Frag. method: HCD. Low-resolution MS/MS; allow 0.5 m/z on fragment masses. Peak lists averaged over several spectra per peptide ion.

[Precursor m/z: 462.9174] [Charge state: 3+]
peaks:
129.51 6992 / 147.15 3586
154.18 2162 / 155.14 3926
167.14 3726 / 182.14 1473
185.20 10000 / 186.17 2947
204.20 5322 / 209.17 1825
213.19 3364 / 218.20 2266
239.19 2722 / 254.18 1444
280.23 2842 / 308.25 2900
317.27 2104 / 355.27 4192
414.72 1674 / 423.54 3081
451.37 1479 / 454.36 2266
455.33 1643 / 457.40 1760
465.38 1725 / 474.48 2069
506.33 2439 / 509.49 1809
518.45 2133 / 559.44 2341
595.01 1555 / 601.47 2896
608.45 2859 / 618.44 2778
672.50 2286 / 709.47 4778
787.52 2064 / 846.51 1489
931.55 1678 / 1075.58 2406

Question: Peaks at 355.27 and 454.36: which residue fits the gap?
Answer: The two peaks differ by 99.09; this matches valine (V), residue mass 99.07.

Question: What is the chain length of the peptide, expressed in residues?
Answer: 14 amino acid residues.

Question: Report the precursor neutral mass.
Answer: Computed: 1385.730 Da. Method: (m/z − 1.00728) × 3.

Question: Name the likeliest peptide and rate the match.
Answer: VLVGSGSDAFVHAK, firm, 99%

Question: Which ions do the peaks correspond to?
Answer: y1 at 147.15, a2 at 185.20, b2 at 213.19, y2 at 218.20, y3 at 355.27, y4 at 454.36, y5 at 601.47, y6 at 672.50, y7 at 787.52, y9 at 931.55, y11 at 1075.58

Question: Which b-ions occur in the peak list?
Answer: b2.